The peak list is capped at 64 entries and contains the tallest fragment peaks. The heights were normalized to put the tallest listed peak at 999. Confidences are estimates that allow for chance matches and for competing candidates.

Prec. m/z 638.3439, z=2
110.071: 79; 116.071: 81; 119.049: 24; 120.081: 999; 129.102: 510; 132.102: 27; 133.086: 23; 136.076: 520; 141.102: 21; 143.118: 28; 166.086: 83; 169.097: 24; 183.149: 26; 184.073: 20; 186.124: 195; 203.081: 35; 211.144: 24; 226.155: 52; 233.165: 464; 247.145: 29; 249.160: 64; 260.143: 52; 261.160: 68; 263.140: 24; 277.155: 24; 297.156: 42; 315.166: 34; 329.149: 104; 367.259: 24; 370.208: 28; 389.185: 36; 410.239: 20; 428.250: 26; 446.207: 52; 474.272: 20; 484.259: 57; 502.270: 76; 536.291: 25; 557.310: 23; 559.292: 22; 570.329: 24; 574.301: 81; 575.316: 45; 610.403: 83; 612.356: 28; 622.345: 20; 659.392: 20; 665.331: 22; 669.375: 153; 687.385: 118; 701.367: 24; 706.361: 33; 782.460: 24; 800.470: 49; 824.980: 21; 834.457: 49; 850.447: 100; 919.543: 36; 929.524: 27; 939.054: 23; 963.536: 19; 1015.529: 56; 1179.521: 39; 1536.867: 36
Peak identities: 120.08 imm. F, 136.08 imm. Y, 166.09 y1, 186.12 int(GK), 233.17 a2, 249.16 int(LY-CO), 260.14 int(MK), 261.16 b2, 277.16 int(LY), 297.16 int(GKE-H2O), 315.17 int(GKE), 329.15 y2, 389.19 int(KEM), 428.25 int(LGKE), 446.21 int(GKEM), 474.27 b8^2, 502.27 int(EMKL), 536.29 int(MKLY), 557.31 b5-H2O, 570.33 y4, 575.32 b5, 701.37 y5, 706.36 b6, 834.46 b7, 929.52 b8-H2O, 1015.53 y8
First choice: FLGKEMKLYF
Probability correct: 0.99
Theoretical neutral mass: 1274.6733 Da
Precursor error: -0.1 ppm
Explained intensity: 61%
Cleavages seen: 6 of 9
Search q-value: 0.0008
Source protein: Calcipressin-1 (RCAN1, P53805)
Species: Homo sapiens

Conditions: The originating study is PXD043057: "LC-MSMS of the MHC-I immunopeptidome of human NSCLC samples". Sample from Homo sapiens. Recorded for this sample: material: lung tumor tissue; clinical group: non-small cell lung carcinoma; extract: MHC class I immunoprecipitation (W6/32), eluted peptides. The peptides were analyzed without enzymatic digestion. Run on orbitrap.